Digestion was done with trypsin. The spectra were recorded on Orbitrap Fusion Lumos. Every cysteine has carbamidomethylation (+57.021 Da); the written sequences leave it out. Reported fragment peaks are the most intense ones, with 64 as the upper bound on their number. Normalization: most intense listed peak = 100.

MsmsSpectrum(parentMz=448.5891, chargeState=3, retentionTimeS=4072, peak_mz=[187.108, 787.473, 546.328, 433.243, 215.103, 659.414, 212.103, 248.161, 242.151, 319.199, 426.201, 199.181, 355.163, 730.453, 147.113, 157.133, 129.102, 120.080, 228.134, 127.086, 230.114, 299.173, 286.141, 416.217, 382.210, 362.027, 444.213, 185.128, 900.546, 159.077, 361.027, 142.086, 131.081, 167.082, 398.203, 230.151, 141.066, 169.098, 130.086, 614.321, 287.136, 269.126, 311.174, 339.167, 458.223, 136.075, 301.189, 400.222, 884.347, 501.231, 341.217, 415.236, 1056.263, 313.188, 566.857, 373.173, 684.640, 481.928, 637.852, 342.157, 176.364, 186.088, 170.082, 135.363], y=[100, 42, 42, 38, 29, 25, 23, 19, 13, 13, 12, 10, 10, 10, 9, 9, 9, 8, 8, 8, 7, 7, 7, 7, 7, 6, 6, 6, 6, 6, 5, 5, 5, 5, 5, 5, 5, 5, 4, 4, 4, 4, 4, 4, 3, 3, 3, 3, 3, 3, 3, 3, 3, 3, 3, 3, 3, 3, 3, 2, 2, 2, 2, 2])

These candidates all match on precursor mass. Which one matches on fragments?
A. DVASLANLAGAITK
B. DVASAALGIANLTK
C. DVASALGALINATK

Candidate C, DVASALGALINATK. Count of matched b and y ions: 6 for A, 9 for B and 14 for C.

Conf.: high
Labelled peaks: y1 147.113; y2 248.161; y3 319.199; y4 433.243; y5 546.328; y6 659.414; y7 730.453; y8 787.473; y9 900.546; b2 215.103; b3 286.141; b4 373.173; b5 444.213; b7 614.321; y1-H2O 129.102; y1-NH3 130.086; y2-H2O 230.151; y3-H2O 301.189; y4-H2O 415.236; y4-NH3 416.217; b4-H2O 355.163; b5-H2O 426.201; a2 187.108; int AS-CO 131.081; int AS-H2O 141.066; int AL-CO 157.133; int AS 159.077; int AL 185.128; int NA 186.088; int ASA-H2O 212.103; int IN 228.134; int ASA 230.114; int ALG 242.151; int NAT-H2O 269.126; int NAT 287.136; int INA 299.173; int ALGA 313.188; int LIN 341.217; int INAT 400.222